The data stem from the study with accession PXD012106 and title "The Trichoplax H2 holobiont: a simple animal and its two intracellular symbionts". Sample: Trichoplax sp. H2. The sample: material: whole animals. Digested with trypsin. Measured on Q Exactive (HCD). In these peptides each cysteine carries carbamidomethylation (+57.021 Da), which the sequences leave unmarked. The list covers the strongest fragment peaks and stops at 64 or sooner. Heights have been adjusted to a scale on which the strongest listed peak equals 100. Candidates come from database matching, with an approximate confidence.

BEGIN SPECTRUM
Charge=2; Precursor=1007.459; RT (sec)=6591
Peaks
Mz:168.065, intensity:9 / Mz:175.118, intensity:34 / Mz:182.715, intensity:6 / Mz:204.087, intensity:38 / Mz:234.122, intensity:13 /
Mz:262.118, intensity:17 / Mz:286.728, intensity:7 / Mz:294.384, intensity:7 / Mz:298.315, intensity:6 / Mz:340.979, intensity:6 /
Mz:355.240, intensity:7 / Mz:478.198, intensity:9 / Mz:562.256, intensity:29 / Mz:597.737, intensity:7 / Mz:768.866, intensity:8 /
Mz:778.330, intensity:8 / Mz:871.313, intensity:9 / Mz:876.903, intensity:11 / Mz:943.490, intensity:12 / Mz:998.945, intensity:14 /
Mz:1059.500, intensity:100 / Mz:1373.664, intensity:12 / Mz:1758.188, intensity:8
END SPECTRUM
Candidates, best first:
1) NFSEYGEKPAITDANSDR: highly likely, 90%
Modifications: none
Chemical formula: C85H128N24O33
Calculated mass: 2012.9076 Da
Backbone bonds with an ion: 7 of 17
Measured neutral mass: 2012.903 Da
Order not shown by the fragments: N1-F2, S3-E4, G6-K8, P9-I11, T12-D13, A14-D17
Fragment matches:
  175.118 y1
  234.122 a2
  262.118 b2
  562.256 y5
  768.866 y14(2+)
  778.330 y7
  876.903 y16(2+)
  998.945 precursor-NH3(2+)
  1059.500 y10
  1373.664 y13